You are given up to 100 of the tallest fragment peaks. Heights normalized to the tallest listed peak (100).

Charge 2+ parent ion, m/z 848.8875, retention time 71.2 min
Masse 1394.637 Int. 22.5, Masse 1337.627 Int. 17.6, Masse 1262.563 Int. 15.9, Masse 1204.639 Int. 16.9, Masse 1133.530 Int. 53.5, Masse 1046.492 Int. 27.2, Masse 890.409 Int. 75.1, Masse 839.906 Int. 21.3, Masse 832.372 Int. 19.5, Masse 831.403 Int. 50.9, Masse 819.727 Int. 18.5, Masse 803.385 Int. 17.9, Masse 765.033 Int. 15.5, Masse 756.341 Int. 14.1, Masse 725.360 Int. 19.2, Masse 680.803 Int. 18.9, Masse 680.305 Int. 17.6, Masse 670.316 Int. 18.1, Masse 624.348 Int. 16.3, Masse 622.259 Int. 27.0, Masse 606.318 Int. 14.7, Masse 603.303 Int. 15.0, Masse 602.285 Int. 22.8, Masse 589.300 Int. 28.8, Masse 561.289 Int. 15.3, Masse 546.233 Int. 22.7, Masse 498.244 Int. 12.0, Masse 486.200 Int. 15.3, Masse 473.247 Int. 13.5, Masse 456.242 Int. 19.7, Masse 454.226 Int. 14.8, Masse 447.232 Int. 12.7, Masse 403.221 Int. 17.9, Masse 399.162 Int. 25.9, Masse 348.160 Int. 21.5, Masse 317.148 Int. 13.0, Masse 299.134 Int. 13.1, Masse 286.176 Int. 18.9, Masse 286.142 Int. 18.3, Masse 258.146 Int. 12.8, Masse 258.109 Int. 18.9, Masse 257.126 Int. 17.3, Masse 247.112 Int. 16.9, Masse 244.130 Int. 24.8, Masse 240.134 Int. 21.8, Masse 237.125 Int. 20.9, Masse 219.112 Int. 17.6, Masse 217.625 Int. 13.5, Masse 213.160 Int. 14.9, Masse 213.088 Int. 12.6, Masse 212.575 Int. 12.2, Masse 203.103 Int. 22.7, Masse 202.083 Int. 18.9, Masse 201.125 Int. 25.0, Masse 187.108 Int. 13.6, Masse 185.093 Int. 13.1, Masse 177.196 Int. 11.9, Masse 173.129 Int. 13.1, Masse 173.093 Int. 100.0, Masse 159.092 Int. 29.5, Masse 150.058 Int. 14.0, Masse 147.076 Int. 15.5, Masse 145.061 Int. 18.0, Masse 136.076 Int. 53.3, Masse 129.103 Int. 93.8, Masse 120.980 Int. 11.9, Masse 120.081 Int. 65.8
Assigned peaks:
- 150.058: y1 +M
- 803.385: y8
- 890.409: y9 +S
- 1046.492: y11 +GV
- 1133.530: y12 +S
- 1337.627: y14 +GF
- 1394.637: y15 +G
- 145.061: b2 +SG
- 202.083: b3 +G
- 399.162: b6-H2O
- 546.233: b7-H2O
- 680.305: b16-H2O^2+
- 244.130: internal SGV
- 120.081: imm. F
- 680.803: b16-H2O^2+ iso1
Assignment: SGGTGGFSGVSSTGHTVAM
Estimated probability: 99%
PTMs: none
Formula: C69H109N21O27S
Bonds covered: 9 of 18
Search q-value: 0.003
Protein's organism: Nematostella vectensis
Peptide ends: one end was not made by the enzyme
Order not shown by the fragments: S1-G2, G6-F7, G9-V10, S12-A18

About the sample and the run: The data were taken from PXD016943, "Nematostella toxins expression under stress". The sample analysed here came from Nematostella vectensis. Sample details: material: whole polyps (3 females pooled); strain: North Carolina population; treatment: control (20 °C, normal conditions). Proteolysis: trypsin. How were the spectra acquired? On Q Exactive, using HCD.